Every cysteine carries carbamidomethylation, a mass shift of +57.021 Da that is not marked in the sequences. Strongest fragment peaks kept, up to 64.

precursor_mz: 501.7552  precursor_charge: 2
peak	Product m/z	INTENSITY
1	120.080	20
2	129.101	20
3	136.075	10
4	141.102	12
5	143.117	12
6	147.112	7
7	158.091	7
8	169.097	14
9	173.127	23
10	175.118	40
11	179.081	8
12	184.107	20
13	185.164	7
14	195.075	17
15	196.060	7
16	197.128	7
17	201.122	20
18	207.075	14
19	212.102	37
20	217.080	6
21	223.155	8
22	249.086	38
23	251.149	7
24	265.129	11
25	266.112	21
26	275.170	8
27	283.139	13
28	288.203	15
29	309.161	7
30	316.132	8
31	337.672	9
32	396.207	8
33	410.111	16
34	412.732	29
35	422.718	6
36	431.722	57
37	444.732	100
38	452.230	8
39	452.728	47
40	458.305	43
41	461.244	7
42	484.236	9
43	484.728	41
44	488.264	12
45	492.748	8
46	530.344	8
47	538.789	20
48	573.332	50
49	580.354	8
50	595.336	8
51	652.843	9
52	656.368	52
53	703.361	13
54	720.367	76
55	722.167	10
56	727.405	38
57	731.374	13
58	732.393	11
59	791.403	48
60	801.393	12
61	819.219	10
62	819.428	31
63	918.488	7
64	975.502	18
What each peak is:
  444.732 y8++
  720.367 y6
  656.368 y6-CH4SO
  573.332 y5
  791.403 y7
  458.305 y4
  175.118 y1
  727.405 y7-CH4SO
  212.102 b2
  412.732 y8-CH4SO++
  266.112 b3-NH3
  184.107 a2
  195.075 b2-NH3
  288.203 y2
  283.139 b3
  265.129 b3-H2O
  316.132 internal PAM[+15.9949]
  492.748 parent-H2O++
  396.207 y7++
  158.091 y1-NH3
Putative peptide: NPAM[+15.9949]DGLLR [0.99]
Molecular formula: C41H71N13O14S | Explained intensity: 50% | Bonds covered: 7 of 8 | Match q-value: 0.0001 | Neutral mass: 1001.496 Da

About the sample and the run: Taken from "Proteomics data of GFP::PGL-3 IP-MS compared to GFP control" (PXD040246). The analysed material came from Caenorhabditis elegans. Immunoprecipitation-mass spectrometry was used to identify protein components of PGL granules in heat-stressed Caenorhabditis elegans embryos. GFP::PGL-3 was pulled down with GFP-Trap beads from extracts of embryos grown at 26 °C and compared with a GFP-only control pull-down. Sample details: material: embryos; treatment: heat stress (26 °C); extract: GFP-Trap immunoprecipitation. Digestion enzyme: trypsin. The spectra come from Orbitrap Exploris 480, and fragmentation was by HCD.